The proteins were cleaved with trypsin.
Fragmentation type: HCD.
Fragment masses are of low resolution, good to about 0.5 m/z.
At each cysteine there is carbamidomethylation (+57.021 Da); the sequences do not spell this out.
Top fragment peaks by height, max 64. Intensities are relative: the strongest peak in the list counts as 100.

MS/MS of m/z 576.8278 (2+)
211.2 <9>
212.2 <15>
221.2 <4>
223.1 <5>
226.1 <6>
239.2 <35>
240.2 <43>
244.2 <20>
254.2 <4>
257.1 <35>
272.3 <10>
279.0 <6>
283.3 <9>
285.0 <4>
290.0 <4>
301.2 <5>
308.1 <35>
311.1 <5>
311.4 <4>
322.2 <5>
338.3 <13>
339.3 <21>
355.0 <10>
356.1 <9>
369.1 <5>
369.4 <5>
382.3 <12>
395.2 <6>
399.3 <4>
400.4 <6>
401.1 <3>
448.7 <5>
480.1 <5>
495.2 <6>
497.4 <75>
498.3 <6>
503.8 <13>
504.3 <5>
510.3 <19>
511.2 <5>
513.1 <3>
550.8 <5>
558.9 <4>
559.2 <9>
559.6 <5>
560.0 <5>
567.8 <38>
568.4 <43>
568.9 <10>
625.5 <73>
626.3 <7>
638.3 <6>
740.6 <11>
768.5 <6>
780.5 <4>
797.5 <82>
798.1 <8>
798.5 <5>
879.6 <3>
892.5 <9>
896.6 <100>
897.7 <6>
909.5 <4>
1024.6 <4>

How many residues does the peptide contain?
Residue count: 10.

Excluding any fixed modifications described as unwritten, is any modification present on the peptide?
Modifications to report: none.

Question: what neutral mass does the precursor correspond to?
The calculation (m/z − 1.00728) × 2 returns 1151.641 Da.

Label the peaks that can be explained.
226.1 (y2-H2O) | 239.2 (b2-H2O) | 240.2 (b2-NH3) | 244.2 (y2) | 257.1 (b2) | 338.3 (b3-H2O) | 339.3 (b3-NH3) | 382.3 (y3-H2O) | 395.2 (b4-H2O) | 399.3 (y7²⁺) | 400.4 (y3) | 497.4 (y4) | 498.3 (y4 isotope) | 503.8 (b9²⁺ or y9-H2O²⁺) | 510.3 (b5-H2O) | 567.8 (prec-H2O²⁺) | 625.5 (y5) | 626.3 (y5 isotope) | 638.3 (b6-H2O) | 740.6 (y6) | 780.5 (y7-NH3) | 797.5 (y7) | 879.6 (y8-NH3) | 892.5 (b8-NH3) | 896.6 (y8) | 897.7 (y8 isotope) | 909.5 (b8) | 1024.6 (y9)

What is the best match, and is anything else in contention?
#1 QQVGDKPRPK	near certain, 99%

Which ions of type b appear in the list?
b2 and b8.